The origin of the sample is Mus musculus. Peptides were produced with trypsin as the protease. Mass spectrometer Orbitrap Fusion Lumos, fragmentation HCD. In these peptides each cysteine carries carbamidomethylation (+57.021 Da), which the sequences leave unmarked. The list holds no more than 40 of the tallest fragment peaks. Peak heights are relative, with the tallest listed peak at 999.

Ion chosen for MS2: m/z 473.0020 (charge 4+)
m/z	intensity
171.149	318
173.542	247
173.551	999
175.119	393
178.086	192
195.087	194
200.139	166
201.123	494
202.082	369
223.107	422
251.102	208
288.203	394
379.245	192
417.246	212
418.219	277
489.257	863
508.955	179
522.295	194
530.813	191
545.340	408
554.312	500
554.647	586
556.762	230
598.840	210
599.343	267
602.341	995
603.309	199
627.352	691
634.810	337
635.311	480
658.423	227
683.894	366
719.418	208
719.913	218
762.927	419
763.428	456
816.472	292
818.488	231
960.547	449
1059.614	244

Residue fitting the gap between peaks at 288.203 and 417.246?
Spacing 129.043 -> glutamate (E), residue mass 129.043.

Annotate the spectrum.
m/z 627.352: y11++
m/z 763.428: y14++ 13C
m/z 960.547: y8+
m/z 223.107: a2+
m/z 762.927: y14++
m/z 545.340: y4+
m/z 288.203: y2+
m/z 175.119: y1+
m/z 683.894: y12++
m/z 599.343: y10++ 13C
m/z 1059.614: y9+
m/z 556.762: b11-H2O++
m/z 658.423: y5+
m/z 417.246: y3+
m/z 598.840: y10++
m/z 719.418: y13++
m/z 251.102: b2+
m/z 508.955: y14+++

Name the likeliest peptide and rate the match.
YSNSALGHVNSTIKELR
Confidence in the match: 99%

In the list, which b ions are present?
b2.